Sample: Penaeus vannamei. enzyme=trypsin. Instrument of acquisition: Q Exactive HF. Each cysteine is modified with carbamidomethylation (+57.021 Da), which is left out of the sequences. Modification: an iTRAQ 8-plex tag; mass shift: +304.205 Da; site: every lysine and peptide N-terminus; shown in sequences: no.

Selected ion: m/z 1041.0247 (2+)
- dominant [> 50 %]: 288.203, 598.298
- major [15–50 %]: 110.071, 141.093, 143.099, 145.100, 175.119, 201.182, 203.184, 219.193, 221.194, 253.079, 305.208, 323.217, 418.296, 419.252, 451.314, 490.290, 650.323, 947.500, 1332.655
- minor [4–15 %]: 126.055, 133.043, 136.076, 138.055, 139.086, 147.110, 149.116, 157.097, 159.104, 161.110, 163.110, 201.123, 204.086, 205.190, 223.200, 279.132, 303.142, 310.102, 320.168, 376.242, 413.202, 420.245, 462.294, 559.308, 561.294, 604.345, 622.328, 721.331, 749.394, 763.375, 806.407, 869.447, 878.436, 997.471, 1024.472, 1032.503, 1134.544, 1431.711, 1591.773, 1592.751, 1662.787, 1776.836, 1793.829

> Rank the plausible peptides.
NACVGGGVDLICSADIR
Match probability: 99%
Alternatives: none in contention

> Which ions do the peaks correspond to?
133.043 is C(cam) immonium, 175.119 is y1, 288.203 is y2, 419.252 is b1, 462.294 is a2, 490.290 is b2, 561.294 is y5, 622.328 is a3, 650.323 is b3, 721.331 is y6, 749.394 is b4, 806.407 is b5, 947.500 is y8, 1032.503 is prec-NH3^2, 1134.544 is b9, 1332.655 is y13, 1431.711 is y14, 1591.773 is y15, 1662.787 is y16, 1776.836 is b15-NH3, 1793.829 is b15

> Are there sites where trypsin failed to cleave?
No missed cleavages.

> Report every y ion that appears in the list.
y1, y2, y5, y6, y8, y13, y14, y15 and y16.

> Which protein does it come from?
Delta(3,5)-Delta(2,4)-dienoyl-CoA isomerase, mitochondrial (C7M84_011329, A0A423T1Q3), residues 146 to 162.